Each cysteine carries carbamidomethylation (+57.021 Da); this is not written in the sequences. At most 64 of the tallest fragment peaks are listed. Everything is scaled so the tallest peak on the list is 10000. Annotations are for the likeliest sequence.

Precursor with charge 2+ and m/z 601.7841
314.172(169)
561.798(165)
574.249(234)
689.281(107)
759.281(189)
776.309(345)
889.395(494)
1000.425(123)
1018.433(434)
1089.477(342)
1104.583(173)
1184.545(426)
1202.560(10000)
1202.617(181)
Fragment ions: 1202.560 -> precursor | 889.395 -> y6 | 1018.433 -> y7 | 776.309 -> y5 | 1089.477 -> y8 | 574.249 -> y3 | 759.281 -> y5-NH3 | 314.172 -> b3 | 1000.425 -> y7-H2O | 689.281 -> y4
Suggested sequence: LAELSDY(ph)RR 99%
PTMs: phosphorylation on Y7
Molecular formula: C48H80N15O19P
Monoisotopic mass: 1201.5493 Da
Backbone bonds with an ion: 6 of 8
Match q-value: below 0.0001
Protein match: RNA-binding protein 14 (RBM14, Q96PK6)
Species: Homo sapiens
Precursor neutral mass: 1201.554 Da
Residues whose order the peaks leave open: Y7-R9

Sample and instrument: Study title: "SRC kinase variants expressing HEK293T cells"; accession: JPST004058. The biological source of the sample is Homo sapiens. The peptides result from digestion with trypsin.